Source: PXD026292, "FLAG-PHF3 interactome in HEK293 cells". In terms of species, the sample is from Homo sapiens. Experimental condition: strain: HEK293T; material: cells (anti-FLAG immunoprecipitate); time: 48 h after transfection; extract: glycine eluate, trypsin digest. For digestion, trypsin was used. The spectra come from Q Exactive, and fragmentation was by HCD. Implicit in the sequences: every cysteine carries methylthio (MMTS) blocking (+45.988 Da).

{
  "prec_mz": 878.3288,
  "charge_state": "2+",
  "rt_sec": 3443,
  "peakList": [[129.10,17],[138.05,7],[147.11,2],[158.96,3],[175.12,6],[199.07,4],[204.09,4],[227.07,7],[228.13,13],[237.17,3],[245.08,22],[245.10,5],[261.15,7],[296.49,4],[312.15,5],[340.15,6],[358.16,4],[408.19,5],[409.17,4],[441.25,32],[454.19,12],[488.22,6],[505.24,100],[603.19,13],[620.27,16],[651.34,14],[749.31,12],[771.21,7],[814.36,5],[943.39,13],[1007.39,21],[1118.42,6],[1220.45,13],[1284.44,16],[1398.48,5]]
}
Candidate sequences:
1. EDLNCQEEEDPM(ox)NK (99%)
Modifications: oxidation on M12; Formula: C67H106N18O31S3; Calculated monoisotopic mass: 1754.6434 Da; Source protein: Eukaryotic translation initiation factor 3 subunit G (EIF3G, O75821); Residues: 135-148; Organism: Homo sapiens; Observed mass: 1754.643 Da; Order not fixed by the main ion series: E1-D2, C5-Q6
Fragment annotation:
| m/z | ion |
|---|---|
| 147.11 | y1 +K |
| 261.15 | y2 +N |
| 408.19 | y3 +M(ox) |
| 505.24 | y4 +P |
| 620.27 | y5 +D |
| 749.31 | y6 +E |
| 1007.39 | y8 +EE |
| 1284.44 | y10 +CQ |
| 1398.48 | y11 +N |
| 245.08 | b2 +ED |
| 358.16 | b3 +L |
| 129.10 | y1-H2O |
| 1118.42 | y9-NH3 |
| 1220.45 | y10-CH4SO |
| 227.07 | b2-H2O |
| 340.15 | b3-H2O |
| 454.19 | b4-H2O |
| 603.19 | b5-H2O |
| 228.13 | LN internal |